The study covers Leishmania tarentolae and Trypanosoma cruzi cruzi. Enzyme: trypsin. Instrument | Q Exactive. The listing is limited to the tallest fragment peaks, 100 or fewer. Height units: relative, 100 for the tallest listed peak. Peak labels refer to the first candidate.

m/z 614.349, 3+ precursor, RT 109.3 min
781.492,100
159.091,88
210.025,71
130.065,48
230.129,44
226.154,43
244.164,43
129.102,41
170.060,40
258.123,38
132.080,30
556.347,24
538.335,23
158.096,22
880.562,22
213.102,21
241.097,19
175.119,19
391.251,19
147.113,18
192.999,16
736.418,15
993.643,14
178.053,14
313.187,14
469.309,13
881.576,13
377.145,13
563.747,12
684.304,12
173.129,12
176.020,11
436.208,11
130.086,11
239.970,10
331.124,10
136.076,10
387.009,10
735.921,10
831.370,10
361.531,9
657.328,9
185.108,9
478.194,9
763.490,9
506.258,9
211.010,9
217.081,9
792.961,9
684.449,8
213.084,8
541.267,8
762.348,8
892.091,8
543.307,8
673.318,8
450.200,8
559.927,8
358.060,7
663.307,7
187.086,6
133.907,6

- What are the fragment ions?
  147.11 y1 | 244.16 y2 | 469.31 y4 | 556.35 y5 | 684.45 y6 | 781.49 y7 | 391.25 y7 2+ | 880.56 y8 | 993.64 y9 | 735.92 y13 2+ | 258.12 b2 | 129.10 y1-H2O | 130.09 y1-NH3 | 226.15 y2-H2O | 538.34 y5-H2O | 763.49 y7-H2O | 684.30 b6-NH3 | 831.37 b7-NH3 | 230.13 a2 | 217.08 internal-TD | 313.19 internal-PKS | 331.12 internal-TDN | 377.15 internal-DNF | 478.19 internal-TDNF | 159.09 W immonium | 736.42 y13 2+ M+1

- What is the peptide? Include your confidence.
  1) WALTDNFLVPKSPKPK, probability 0.99

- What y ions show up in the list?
  y1, y2, y4, y5, y6, y7, y8, y9 and y13.

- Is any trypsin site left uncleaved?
  The sequence shows 1: after K11.

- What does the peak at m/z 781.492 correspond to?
  m/z 781.492 is due to y7, that is, the last 7 residues (PKSPKPK), charge 1+.

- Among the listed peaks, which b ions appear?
  b2.